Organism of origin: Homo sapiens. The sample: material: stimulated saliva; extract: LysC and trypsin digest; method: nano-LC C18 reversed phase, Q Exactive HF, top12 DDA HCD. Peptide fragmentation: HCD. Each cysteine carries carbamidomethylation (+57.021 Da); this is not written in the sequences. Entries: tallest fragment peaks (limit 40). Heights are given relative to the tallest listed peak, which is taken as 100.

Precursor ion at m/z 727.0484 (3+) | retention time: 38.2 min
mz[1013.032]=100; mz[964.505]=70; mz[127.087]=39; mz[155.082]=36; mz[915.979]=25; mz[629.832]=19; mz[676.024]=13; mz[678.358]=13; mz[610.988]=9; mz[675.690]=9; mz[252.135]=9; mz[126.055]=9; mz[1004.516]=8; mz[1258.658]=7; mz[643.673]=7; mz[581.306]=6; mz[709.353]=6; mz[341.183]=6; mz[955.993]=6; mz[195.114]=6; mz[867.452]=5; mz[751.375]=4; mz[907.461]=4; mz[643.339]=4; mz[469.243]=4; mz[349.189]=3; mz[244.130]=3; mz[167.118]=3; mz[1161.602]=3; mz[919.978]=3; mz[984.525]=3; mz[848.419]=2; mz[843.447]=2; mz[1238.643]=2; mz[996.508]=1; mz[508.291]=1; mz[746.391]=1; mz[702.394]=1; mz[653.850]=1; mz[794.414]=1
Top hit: GPPPPPQGGRPHRPPQGQPPQ - 0.99
Modified residues: none | Theoretical neutral mass: 2178.1195 Da | Mass error: +1.8 ppm | Explained intensity: 79% | Bond coverage: 9 of 20 | Species: Homo sapiens | Order not shown by the fragments: G1-P2, P6-R10, P11-P14, P15-G17, P20-Q21
Ion assignments: 127.09 [a2]; 155.08 [b2]; 167.12 [PP-CO internal]; 195.11 [PP internal]; 244.13 [y2]; 252.14 [b3]; 341.18 [y3]; 349.19 [b4]; 469.24 [y4]; 643.34 [y18+++]; 643.67 [y18+++ iso1]; 675.69 [y19+++]; 676.02 [y19+++ iso1]; 746.39 [y14-NH3++]; 751.38 [y7]; 867.45 [y16++]; 907.46 [y17-NH3++]; 915.98 [y17++]; 919.98 [b18++]; 955.99 [y18-NH3++]; 964.51 [y18++]; 1013.03 [y19++]; 1238.64 [y11]